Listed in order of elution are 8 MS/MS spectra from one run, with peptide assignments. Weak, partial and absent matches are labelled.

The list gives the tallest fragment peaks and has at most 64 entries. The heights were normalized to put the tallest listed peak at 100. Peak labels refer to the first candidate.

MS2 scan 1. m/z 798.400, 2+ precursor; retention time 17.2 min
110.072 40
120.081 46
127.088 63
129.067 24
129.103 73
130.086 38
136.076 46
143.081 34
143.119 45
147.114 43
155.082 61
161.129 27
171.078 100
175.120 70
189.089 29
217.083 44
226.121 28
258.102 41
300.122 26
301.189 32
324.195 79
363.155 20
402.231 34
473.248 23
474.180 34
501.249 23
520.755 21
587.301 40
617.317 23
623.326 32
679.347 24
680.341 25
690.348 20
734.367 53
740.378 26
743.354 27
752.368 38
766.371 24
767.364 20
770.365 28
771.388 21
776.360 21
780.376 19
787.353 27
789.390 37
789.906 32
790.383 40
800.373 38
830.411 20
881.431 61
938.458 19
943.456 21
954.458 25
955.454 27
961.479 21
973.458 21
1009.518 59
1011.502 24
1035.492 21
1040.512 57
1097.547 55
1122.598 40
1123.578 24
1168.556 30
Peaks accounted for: y(1) +K[+14.0157] 161.129 | y(2) +Y 324.195 | y(6) 752.368 | y(7) +E 881.431 | y(8) +K 1009.518 | y(9) +L 1122.598 | y(11)^2+ +EQ 690.348 | b(2) +SE 217.083 | b(4) +EQ 474.180 | b(8) 973.458 | y(1)-18 143.119 | y(6)-18 734.367 | y(10)-17^2+ 617.317 | b(8)-18 955.454 | a(2) 189.089 | precursor-18^2+ 789.390 | imm Y 136.076
What it could be:
- SEEQLKEEGIEYK[+14.0157], outside chance
- SEEQLKEEGIE[+14.0157]YK, outside chance
- SEEQLKEE[+14.0157]GIEYK, outside chance
The fragments leave the site open.

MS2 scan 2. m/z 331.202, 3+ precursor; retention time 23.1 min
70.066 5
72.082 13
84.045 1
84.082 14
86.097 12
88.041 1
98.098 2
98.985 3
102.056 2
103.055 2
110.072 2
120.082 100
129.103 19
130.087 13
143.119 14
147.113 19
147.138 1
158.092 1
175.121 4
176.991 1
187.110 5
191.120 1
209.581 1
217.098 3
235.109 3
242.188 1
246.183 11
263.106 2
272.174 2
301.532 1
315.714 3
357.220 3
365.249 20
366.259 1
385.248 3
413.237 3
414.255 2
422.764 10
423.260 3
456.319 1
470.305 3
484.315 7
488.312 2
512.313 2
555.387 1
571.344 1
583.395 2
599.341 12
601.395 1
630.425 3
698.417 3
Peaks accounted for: y(1) +K 147.113 | y(2) +V 246.183 | y(4) +IE 488.312 | y(5) +K[+14.0157] 630.425 | y(5)^2+ 315.714 | y(6)^2+ +V 365.249 | y(7)^2+ +D 422.764 | b(2) +FD 263.106 | y(1)-18 129.103 | y(1)-17 130.087 | y(3)-18 357.220 | y(4)-18 470.305 | y(7)-17^2+ 414.255 | a(2) 235.109 | int(VK[+14.0157]) 242.188 | int(K[+14.0157]IE) 385.248 | int(VK[+14.0157]IE) 484.315 | imm V 72.082 | imm E-18 84.045 | imm K-17 84.082 | imm L/I 86.097 | imm D 88.041 | imm E 102.056 | imm F 120.082
What it could be:
- FDVK[+14.0157]IEVK, probable
Calculated mass: 990.5750 Da; From protein: Sodium/potassium-transporting ATPase subunit beta-1 (ATP1B1, P05026); Protein positions: 295-302; Stretches of unproven order: I5-E6

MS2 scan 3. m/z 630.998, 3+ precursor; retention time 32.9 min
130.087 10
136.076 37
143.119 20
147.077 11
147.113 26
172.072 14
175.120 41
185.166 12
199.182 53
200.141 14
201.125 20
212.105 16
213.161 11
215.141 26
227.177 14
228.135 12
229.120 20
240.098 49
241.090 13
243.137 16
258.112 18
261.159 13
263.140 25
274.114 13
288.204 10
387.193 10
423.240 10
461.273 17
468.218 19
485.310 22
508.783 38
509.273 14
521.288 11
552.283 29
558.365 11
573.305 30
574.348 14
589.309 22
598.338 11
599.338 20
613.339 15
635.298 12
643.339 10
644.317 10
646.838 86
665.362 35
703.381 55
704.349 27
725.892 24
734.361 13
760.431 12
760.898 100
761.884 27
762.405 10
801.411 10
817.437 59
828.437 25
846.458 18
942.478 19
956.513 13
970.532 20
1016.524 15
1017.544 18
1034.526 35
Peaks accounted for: y(1) +R 175.120 | y(5) 589.309 | y(6) +D 704.349 | y(7) +K[+14.0157] 846.458 | y(9)^2+ +GI 508.783 | y(10)^2+ +E 573.305 | y(11)^2+ +F 646.838 | y(12)^2+ +I 703.381 | y(13)^2+ +D 760.898 | y(14)^2+ +I 817.437 | b(2) +EQ 258.112 | y(7)-18 828.437 | b(2)-18 240.098 | b(4)-18 468.218
What it could be:
- EQIDIFEGIK[+14.0157]DSQAQR, probable
Calculated mass: 1889.9483 Da; From protein: Succinate--CoA ligase [GDP-forming] subunit beta, mitochondrial (SUCLG2, Q96I99); Protein positions: 191-206; Stretches of unproven order: E1-Q2, G8-I9, S12-Q15

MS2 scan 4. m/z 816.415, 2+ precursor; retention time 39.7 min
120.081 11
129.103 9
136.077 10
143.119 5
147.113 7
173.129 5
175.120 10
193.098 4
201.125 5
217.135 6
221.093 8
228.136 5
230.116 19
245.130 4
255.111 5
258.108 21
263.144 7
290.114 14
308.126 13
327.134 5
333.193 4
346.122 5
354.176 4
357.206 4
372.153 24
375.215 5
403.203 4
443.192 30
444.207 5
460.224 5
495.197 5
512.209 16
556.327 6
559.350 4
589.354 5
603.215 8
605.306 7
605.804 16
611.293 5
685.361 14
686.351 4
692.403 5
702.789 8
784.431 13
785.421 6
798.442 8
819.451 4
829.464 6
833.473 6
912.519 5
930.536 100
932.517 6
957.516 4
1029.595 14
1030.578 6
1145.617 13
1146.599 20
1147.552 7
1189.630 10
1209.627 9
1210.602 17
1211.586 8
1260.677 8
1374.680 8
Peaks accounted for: y(1) +K 147.113 | y(5) 589.354 | y(7) +PF 833.473 | y(8) +P 930.536 | y(9) +V 1029.595 | y(10) +C[+57.0215] 1189.630 | y(11) +A 1260.677 | b(2) +[+57.0215]-AE 258.108 | b(3) +N 372.153 | b(4) +A 443.192 | b(5) +C[+57.0215] 603.215 | y(1)-18 129.103 | y(8)-18 912.519 | a(2) 230.116 | int(PF-28) 217.135 | int(PF) 245.130 | int(PPFTIE) 685.361 | imm F 120.081
What it could be:
- [+57.0215]-AENAC[+57.0215]VPPFTIEVK, favoured

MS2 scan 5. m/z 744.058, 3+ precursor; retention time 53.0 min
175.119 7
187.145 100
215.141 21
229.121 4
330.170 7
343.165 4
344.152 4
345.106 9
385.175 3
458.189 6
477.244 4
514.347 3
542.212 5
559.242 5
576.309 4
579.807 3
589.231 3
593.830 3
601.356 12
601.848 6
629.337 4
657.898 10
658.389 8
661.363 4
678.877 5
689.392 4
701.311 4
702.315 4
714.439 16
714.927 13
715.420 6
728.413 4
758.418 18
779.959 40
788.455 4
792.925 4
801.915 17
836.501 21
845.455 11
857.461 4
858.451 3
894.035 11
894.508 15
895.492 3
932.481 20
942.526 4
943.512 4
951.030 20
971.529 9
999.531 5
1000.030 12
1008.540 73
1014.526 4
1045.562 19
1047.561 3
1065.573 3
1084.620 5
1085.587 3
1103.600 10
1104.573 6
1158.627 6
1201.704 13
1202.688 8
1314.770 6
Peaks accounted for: nothing assigned
What it could be: unassigned

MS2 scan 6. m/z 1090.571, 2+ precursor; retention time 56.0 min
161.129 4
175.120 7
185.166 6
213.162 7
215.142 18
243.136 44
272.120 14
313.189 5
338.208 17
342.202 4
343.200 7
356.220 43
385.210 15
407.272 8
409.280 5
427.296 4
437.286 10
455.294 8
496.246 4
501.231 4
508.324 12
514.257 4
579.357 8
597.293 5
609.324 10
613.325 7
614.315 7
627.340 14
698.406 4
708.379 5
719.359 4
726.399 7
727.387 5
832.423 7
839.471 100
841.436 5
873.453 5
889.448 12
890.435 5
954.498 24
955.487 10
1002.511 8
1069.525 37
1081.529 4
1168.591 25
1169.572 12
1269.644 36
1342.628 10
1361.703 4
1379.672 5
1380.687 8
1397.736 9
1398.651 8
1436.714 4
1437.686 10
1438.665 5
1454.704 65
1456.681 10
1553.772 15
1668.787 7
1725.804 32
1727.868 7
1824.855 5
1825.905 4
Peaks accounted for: nothing assigned
What it could be: no peptide assigned

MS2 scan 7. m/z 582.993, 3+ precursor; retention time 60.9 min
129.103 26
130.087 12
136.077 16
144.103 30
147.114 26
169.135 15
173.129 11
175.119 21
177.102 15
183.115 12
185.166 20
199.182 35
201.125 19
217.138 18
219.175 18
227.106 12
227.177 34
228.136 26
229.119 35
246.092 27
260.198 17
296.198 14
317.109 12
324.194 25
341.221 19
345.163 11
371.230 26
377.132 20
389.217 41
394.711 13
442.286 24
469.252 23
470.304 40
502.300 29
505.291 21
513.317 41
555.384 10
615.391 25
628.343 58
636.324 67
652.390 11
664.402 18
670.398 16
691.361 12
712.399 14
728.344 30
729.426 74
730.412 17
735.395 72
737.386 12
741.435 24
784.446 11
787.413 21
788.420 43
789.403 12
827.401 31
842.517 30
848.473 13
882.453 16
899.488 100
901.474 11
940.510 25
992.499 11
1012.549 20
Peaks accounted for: nothing assigned
What it could be: unidentified

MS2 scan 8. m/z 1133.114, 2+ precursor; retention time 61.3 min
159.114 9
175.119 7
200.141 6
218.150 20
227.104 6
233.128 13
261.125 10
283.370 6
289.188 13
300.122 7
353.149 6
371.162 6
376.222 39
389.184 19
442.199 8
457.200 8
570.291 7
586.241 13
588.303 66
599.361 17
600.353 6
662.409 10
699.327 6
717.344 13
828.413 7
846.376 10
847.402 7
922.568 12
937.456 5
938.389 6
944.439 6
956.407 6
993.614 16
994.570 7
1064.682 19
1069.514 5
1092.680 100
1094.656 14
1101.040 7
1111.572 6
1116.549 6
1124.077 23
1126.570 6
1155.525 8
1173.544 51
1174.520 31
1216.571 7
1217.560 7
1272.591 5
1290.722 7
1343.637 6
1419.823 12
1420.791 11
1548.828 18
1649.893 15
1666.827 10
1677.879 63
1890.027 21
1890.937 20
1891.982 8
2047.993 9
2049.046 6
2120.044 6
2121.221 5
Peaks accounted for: y(2) +AK 218.150 | y(3) +A 289.188 | y(4) +S 376.222 | y(6) +PD 588.303 | y(7) +E 717.344 | y(8) +E 846.376 | y(11) +PTE 1173.544 | y(12) +V 1272.591 | y(13) +A 1343.637 | y(16) +PLL 1666.827 | b(5) 599.361 | b(8) +PLL 922.568 | b(9) +A 993.614 | b(10) +V 1092.680 | b(13) +PTE 1419.823 | b(15) +EE 1677.879 | y(2)-18 200.141 | y(6)-18 570.291 | y(7)-18 699.327 | y(11)-18 1155.525 | a(10) 1064.682 | precursor-18^2+ 1124.077 | int(EP) 227.104 | int(PDS) 300.122 | int(PTEEE) 586.241
What it could be:
- [+27.9949]-TLSLRPLLAVPTEEEPDSAAK, probable
Calculated mass: 2264.1900 Da; From protein: Hydroxyproline dehydrogenase (PRODH2, Q9UF12); Protein positions: 102-122; Stretches of unproven order: T1-R5, P6-L8, P11-E13, P16-D17, A20-K21

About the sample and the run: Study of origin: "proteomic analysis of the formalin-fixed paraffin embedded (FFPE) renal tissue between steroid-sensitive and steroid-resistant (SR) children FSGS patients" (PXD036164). The specimen is from Homo sapiens. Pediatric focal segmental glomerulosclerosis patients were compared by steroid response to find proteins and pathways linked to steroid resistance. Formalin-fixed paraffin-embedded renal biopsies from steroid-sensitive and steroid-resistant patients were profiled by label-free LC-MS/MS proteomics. Experimental condition: material: kidney biopsy, formalin-fixed paraffin-embedded; clinical group: focal segmental glomerulosclerosis (children). The proteins were cleaved with trypsin. Instrument: Q Exactive HF, HCD.